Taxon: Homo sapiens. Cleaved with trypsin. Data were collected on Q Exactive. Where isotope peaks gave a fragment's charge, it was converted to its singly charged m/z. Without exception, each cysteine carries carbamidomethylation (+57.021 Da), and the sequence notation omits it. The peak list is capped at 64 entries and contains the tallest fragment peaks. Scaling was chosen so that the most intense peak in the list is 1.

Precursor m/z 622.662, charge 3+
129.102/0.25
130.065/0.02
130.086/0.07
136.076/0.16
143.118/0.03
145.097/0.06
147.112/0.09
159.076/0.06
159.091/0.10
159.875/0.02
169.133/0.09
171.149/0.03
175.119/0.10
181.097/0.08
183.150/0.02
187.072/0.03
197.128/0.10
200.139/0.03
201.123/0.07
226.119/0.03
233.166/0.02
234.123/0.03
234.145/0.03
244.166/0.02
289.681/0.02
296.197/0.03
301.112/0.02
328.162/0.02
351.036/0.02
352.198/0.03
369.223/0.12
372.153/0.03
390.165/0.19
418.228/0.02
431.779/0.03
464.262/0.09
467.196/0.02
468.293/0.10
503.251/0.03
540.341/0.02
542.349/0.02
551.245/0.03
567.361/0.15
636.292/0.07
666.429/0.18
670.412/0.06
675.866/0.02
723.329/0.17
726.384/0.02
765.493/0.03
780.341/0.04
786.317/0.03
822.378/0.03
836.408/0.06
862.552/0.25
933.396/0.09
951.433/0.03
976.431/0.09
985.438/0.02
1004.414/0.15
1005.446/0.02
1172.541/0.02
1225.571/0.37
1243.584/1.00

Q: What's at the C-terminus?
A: Arginine (R)

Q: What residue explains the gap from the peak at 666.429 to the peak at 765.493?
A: The two peaks differ by 99.064; this matches valine (V), residue mass 99.068.

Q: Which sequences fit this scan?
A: {"ARDGPCEFAPVVVVPPR": 0.99}

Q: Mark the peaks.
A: 175.119: y1, 296.197: internal-PVV, 352.198: y3-NH3, 369.223: y3, 431.779: y8^2+, 467.196: b8^2+, 468.293: y4, 551.245: b10^2+, 567.361: y5, 666.429: y6, 765.493: y7, 786.317: b7, 862.552: y8, 933.396: b8, 976.431: a9, 1004.414: b9